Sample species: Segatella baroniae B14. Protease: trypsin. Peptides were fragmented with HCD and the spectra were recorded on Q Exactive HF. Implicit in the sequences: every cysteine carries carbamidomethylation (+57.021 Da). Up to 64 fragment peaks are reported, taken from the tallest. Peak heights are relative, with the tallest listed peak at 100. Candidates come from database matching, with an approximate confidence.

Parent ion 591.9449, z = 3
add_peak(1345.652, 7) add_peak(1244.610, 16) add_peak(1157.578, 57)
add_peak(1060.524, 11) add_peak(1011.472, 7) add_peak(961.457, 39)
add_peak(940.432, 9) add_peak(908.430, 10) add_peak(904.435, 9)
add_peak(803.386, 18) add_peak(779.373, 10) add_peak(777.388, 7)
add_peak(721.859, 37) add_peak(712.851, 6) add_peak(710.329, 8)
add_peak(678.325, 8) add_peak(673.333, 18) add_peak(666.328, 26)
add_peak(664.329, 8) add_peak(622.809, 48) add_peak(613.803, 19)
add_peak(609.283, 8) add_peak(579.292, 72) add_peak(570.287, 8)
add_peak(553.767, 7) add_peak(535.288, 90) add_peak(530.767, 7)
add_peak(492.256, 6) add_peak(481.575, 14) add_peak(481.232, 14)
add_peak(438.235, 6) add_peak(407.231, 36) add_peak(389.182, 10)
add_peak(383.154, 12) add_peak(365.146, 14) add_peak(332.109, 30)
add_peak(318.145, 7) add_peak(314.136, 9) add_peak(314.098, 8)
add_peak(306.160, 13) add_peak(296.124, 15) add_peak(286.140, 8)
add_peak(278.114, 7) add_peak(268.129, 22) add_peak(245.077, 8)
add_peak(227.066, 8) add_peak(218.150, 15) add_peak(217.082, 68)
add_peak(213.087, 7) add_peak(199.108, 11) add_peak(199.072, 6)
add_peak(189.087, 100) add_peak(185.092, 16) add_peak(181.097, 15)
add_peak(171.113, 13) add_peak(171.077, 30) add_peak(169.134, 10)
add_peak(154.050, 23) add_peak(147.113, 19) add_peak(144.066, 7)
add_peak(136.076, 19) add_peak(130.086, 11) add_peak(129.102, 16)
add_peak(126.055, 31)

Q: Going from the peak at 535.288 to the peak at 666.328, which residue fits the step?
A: gap=131.040; residue=methionine (M); residue mass=131.040

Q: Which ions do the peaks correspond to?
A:
189.087: a2
535.288: y5
579.292: y11^2
217.082: b2
1157.578: y11
622.809: y12^2
961.457: y9
721.859: y14^2
332.109: b3
666.328: y6
268.129: internal-PTS-H2O
147.113: y1
613.803: y12-H2O^2
136.076: imm. Y
673.333: y13^2
803.386: y7
185.092: internal-SP
1244.610: y12
129.102: y1-H2O
181.097: internal-PT-H2O
296.124: internal-DPT-H2O
218.150: y2
481.575: y14^3
481.232: y9^2
171.113: internal-PT-CO
1060.524: y10
130.086: y1-NH3
199.108: internal-PT
389.182: internal-PGYA
779.373: y15^2
314.136: internal-DPT
904.435: y8
245.077: internal-ED
227.066: internal-ED-H2O
570.287: y11-H2O^2
286.140: internal-PTS
314.098: b3-H2O
664.329: y13-H2O^2
213.087: internal-DP
1345.652: y13
530.767: y10^2
318.145: internal-PGY
492.256: internal-PVGTH
438.235: y4
199.072: b2-H2O
712.851: y14-H2O^2

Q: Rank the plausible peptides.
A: SEDPTSPVGTHMPGYAK
Chance of being right: 90%